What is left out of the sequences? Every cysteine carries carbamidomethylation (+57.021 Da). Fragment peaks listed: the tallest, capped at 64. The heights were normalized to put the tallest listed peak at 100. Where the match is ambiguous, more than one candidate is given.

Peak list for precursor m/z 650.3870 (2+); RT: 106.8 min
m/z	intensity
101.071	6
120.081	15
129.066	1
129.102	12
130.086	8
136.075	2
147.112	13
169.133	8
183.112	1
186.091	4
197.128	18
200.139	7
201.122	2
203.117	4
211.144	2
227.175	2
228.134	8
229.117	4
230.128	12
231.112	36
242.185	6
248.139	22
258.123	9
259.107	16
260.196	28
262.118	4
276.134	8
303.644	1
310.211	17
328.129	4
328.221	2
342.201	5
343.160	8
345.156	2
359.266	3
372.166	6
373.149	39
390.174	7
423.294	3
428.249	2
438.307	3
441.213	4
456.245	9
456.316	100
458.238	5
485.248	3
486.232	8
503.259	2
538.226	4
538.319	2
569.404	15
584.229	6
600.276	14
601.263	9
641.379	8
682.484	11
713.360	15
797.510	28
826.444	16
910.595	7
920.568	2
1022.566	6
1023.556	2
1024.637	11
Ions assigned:
101.071 imm(Q)
129.102 y1-H2O+
130.086 y1-NH3+
147.112 y1+
183.112 b2-H2O+
201.122 b2+
242.185 y2-H2O+
260.196 y2+
428.249 b4+
641.379 precursor-H2O++
1022.566 b10-H2O+
1023.556 b10-NH3+
Ranking:
1. VTNLGQALDKLK (strong, 90%)
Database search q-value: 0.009
Source protein: 23S rRNA (Guanosine(2251)-2'-O)-methyltransferase RlmB (rlmB, A0AAX1K1R2)
Protein positions: 160-171
Precursor neutral mass: 1298.759 Da
Residues the ladder does not order: V1-T2, N3-L4, G5-K10

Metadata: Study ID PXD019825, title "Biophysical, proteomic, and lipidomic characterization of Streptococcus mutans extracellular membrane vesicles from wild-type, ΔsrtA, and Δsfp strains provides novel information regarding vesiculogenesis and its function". The biological source of the sample is Streptococcus mutans serotype C. Enzyme: trypsin. Spectra were acquired on Q Exactive HF.